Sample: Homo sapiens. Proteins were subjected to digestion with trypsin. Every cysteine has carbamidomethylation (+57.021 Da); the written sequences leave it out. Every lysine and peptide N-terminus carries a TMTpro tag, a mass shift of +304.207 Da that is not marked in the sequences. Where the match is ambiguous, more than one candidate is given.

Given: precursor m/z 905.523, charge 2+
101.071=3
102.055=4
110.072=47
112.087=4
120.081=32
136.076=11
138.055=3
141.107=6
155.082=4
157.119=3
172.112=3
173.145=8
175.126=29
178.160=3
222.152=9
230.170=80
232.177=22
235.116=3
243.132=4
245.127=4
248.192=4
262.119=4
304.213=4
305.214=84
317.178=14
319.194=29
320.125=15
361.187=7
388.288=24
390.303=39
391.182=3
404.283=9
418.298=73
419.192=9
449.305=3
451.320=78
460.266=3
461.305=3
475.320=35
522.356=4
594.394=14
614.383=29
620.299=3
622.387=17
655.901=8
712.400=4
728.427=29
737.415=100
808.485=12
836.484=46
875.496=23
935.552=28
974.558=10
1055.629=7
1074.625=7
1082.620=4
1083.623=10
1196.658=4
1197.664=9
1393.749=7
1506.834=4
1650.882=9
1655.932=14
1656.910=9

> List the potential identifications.
LGFDVVFNYK (0.99)

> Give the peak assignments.
imm F at 120.081, imm Y at 136.076, internal FN at 262.119, whole tag at 305.214, internal GFD at 320.125, internal VFN at 361.187, a1 at 390.303, b1 at 418.298, internal GFDV at 419.192, y1 at 451.320, b2 at 475.320, a3 at 594.394, y2 at 614.383, b3 at 622.387, y3 at 728.427, b4 at 737.415, a5 at 808.485, b5 at 836.484, y4 at 875.496, b6 at 935.552, y5 at 974.558, b7 at 1082.620, b8 at 1196.658

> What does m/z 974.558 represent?
The ion y5 gives the peak at m/z 974.558; it corresponds to the last 5 residues (VFNYK), charge 1+.